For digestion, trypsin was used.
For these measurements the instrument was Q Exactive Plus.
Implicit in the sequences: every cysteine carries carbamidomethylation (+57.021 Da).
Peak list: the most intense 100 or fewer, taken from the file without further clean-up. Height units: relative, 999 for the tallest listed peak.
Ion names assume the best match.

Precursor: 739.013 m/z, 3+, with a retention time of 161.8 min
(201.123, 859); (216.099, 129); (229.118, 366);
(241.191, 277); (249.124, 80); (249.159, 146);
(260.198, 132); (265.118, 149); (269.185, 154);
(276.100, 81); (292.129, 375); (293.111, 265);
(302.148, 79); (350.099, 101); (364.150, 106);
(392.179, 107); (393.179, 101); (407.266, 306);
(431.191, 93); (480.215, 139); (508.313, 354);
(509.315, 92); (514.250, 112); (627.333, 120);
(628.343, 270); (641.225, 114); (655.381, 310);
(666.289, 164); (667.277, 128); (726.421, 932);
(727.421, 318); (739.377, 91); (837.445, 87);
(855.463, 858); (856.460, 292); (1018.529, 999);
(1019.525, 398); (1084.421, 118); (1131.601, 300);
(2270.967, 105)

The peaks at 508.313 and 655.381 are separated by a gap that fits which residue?
It works out to 147.068, which fits phenylalanine (F) (residue mass 147.068).

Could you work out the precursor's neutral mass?
The calculation (m/z − 1.00728) × 3 returns 2214.017 Da.

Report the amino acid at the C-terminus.
Lysine (K).

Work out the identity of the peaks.
260.20 (y2+), 407.27 (y3+), 508.31 (y4+), 655.38 (y5+), 726.42 (y6+), 855.46 (y7+), 1018.53 (y8+), 1131.60 (y9+), 229.12 (b2+), 392.18 (b3+), 667.28 (b5+), 1084.42 (b9+), 837.45 (y7-H2O+), 201.12 (a2+), 216.10 (int SQ), 249.12 (int FT), 276.10 (int QM[Oxidation]), 292.13 (int YQ), 350.10 (int M[Oxidation]SD), 364.15 (int YEA), 509.32 (y4+ isotope), 727.42 (y6+ isotope), 856.46 (y7+ isotope), 1019.53 (y8+ isotope)

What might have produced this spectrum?
* DLYQM[Oxidation]SDSQLYEAFTFLK: near certain, 99%

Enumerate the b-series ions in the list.
b2, b3, b5 and b9.

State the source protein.
Dihydropyrimidinase-related protein 1 (Crmp1, P97427), residues 172 to 189.